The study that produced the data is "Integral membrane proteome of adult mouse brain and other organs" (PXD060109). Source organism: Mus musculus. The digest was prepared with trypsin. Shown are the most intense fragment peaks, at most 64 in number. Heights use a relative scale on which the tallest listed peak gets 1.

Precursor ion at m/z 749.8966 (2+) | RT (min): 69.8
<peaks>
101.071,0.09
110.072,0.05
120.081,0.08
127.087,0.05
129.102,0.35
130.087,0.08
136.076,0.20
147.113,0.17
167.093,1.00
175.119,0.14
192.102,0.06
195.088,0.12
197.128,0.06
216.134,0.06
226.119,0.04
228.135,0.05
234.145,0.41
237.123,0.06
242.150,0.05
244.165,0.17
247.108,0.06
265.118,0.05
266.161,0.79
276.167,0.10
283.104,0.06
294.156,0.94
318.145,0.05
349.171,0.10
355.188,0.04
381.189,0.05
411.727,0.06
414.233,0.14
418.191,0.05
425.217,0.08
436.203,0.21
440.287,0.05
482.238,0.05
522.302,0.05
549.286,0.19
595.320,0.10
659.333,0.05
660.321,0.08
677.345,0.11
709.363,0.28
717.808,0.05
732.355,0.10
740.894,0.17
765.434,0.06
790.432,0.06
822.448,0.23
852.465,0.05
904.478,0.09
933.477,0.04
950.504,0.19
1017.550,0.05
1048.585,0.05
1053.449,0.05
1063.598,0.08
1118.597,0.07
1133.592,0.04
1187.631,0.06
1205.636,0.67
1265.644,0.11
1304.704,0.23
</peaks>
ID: H[+57.0215]VSTLNIQLSDSK, probability 0.85
Calculated monoisotopic mass: 1497.7787 Da | Share of listed intensity explained: 79% | Cleavages seen: 12 of 12 | Taxon: Mus musculus | Measured neutral mass: 1497.779 Da
Matched peaks:
101.07: imm. Q
110.07: imm. H
129.10: y1-H2O+
130.09: y1-NH3+
147.11: y1+
167.09: a1+
216.13: y2-H2O+
228.14: internal LN
234.15: y2+
242.15: internal IQ
266.16: a2+
294.16: b2+
349.17: y3+
355.19: b6++
381.19: b3+
411.73: b7++
418.19: y4-H2O+
436.20: y4+
482.24: b4+
549.29: y5+
595.32: b5+
659.33: y6-H2O+
660.32: y6-NH3+
677.35: y6+
709.36: b6+
740.89: p-H2O++
790.43: y7+
822.45: b7+
904.48: y8+
933.48: b8-NH3+
950.50: b8+
1017.55: y9+
1063.60: b9+
1118.60: y10+
1133.59: b10-NH3+
1187.63: y11-H2O+
1205.64: y11+
1265.64: b11+
1304.70: y12+